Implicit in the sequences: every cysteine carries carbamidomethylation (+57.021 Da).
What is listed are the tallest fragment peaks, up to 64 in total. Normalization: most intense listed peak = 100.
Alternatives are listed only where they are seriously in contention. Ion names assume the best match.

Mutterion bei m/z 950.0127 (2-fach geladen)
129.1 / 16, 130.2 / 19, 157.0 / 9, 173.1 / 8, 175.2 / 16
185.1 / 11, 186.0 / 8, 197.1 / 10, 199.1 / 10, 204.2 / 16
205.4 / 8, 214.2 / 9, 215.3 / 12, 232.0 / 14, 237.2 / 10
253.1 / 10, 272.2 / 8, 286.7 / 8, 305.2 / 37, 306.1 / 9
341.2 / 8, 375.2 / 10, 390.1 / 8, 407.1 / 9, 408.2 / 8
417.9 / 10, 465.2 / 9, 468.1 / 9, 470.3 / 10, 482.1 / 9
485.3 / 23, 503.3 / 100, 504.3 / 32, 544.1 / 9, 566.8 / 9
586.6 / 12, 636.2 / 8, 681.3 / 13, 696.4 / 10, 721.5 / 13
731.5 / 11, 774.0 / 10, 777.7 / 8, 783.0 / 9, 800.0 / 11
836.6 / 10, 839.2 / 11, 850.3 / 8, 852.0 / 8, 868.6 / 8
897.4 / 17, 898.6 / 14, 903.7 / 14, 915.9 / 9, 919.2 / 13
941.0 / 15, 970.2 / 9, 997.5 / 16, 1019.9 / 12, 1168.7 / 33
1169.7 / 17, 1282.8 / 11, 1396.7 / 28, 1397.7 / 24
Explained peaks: 129.1 is y1-H2O; 130.2 is y1-NH3; 204.2 is y2; 253.1 is b2-NH3; 305.2 is y3; 341.2 is b3; 470.3 is b4; 503.3 is y5; 504.3 is y5 isotope; 681.3 is b7-H2O; 731.5 is y7; 941.0 is prec-H2O++; 1168.7 is b12; 1169.7 is b12 isotope; 1396.7 is b14; 1397.7 is b14 isotope
Sequences that fit:
* LRAEGATVVVGDIDPTTGK	highly likely
PTMs: none | Calculated monoisotopic mass: 1898.0109 Da | Mass error: -0.0 ppm | Bonds covered: 6 of 18 | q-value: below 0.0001 | Neutral mass: 1898.011 Da

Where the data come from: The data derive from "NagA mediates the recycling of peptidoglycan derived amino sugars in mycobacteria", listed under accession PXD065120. This sample is of Mycolicibacterium smegmatis origin. Experimental condition: material: whole cells; medium: Middlebrook 7H9; time: mid-exponential phase (OD600 0.8); genotype: nagA deletion mutant. Digestion enzyme: trypsin. Instrument: Orbitrap Fusion. MS2 resolution: low (0.5 m/z tolerance).